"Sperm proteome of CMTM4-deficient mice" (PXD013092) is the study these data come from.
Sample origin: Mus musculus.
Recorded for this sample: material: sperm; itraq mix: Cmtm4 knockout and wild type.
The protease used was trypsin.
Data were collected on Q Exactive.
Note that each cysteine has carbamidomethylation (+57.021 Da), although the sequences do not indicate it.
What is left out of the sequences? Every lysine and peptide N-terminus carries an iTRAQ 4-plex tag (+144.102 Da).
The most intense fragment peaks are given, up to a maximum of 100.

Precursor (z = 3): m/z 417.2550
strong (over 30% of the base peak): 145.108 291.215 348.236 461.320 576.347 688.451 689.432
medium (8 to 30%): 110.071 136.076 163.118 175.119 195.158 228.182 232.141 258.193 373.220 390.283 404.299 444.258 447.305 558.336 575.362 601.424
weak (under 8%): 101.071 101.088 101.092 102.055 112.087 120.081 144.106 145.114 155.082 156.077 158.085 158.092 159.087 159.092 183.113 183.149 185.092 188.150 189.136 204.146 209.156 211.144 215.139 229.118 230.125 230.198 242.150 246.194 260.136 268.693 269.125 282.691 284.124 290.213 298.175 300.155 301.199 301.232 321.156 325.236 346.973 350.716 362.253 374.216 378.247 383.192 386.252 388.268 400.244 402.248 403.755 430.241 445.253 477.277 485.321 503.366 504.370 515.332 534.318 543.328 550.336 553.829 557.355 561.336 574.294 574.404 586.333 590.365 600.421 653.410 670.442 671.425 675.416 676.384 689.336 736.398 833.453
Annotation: y1 +R (175.12) | y4 +VIY (550.34) | y6 +GE (736.40) | y7 +P (833.45) | b1++ +K (209.16) | b4++ +PGE (350.72) | b5++ +V (400.24) | y1-NH3 (158.09) | y2-NH3 (321.16) | immonium E (102.06) | immonium R-NH3 (112.09) | immonium Y (136.08) | intact tag (145.11)
Hits: {"KPGEVIYR": 0.90}
Modified residues: only the fixed ones | Calculated monoisotopic mass: 1248.7434 Da | Bond coverage: 5 of 7 | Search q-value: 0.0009 | Protein's organism: Mus musculus | Precursor neutral mass: 1248.743 Da | Order not fixed by the main ion series: G3-E4, I6-Y7